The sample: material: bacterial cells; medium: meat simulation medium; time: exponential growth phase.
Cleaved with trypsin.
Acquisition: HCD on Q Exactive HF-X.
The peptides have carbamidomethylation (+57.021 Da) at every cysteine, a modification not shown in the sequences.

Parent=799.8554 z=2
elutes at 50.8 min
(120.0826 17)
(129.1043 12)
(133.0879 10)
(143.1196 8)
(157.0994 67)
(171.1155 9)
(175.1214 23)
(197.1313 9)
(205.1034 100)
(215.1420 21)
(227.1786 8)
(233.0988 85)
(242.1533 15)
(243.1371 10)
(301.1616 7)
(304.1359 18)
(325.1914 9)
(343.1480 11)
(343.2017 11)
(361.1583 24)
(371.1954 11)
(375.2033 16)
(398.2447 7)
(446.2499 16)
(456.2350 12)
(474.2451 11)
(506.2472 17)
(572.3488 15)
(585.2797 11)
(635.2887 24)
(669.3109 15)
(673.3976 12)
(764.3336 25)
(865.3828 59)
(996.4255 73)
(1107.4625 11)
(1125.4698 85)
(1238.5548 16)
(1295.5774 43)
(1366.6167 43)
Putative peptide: TMAGLEMTEEMAER - 0.99
Modified residues: none
Molecular formula: C63H107N17O25S3
Calculated monoisotopic mass: 1597.6786 Da
Share of listed intensity explained: 80%
Protein: Fe-S cluster assembly ATPase SufC (sufC, A0A291KH10)
Protein positions: 129-142
Species: Brochothrix thermosphacta
Neutral mass: 1597.696 Da
Stretches of unproven order: T1-M2, A12-E13
What each peak is: 143.1196: internal GL-CO; 171.1155: internal GL; 175.1214: y1; 205.1034: a2; 215.1420: internal LE-CO; 233.0988: b2; 242.1533: internal AGL; 243.1371: internal LE; 304.1359: b3; 343.1480: b4-H2O; 361.1583: b4; 371.1954: internal AGLE; 375.2033: y3; 446.2499: a5; 456.2350: b5-H2O; 474.2451: b5; 506.2472: y4; 585.2797: b6-H2O; 635.2887: y5; 764.3336: y6; 865.3828: y7; 996.4255: y8; 1107.4625: y9-H2O; 1125.4698: y9; 1238.5548: y10; 1295.5774: y11; 1366.6167: y12